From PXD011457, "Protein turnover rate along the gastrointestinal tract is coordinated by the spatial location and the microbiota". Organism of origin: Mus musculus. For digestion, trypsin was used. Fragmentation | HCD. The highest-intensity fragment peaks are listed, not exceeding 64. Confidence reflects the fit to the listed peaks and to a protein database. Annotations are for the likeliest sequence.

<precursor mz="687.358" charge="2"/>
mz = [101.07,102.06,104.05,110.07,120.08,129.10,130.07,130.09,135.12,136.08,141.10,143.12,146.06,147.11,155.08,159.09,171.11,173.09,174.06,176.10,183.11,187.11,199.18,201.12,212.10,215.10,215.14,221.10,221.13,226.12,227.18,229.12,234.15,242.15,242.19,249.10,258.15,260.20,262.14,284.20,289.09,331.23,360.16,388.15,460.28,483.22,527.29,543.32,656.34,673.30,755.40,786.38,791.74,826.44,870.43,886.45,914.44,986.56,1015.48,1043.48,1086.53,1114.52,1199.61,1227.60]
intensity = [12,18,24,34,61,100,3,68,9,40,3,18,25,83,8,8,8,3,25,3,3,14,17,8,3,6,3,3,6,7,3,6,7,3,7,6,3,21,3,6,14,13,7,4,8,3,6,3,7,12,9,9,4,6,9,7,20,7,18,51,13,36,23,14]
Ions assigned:
147.11 → y1 +K
260.20 → y2 +L
331.23 → y3 +A
460.28 → y4 +E
986.56 → y8
543.32 → y9++ +V
174.06 → b1 +[Acetyl]-M
289.09 → b2 +D
388.15 → b3 +V
673.30 → b5 +ER
786.38 → b6 +L
914.44 → b7 +Q
1043.48 → b8 +E
1114.52 → b9 +A
1227.60 → b10 +L
129.10 → y1-H2O
130.09 → y1-NH3
242.19 → y2-H2O
146.06 → a1
360.16 → a3
886.45 → a7
1015.48 → a8
1086.53 → a9
1199.61 → a10
187.11 → DV-CO internal
201.12 → VE-CO internal
215.10 → DV internal
229.12 → VE internal
242.15 → LQ internal
527.29 → ERLQ internal
101.07 → immonium Q
102.06 → immonium E
104.05 → immonium M
Top hit: [Acetyl]-MDVERLQEALK
Assignment confidence: 99%
Modified residues: acetylation on the N-terminus
Chemical formula: C58H100N16O20S
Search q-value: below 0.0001
Organism: Mus musculus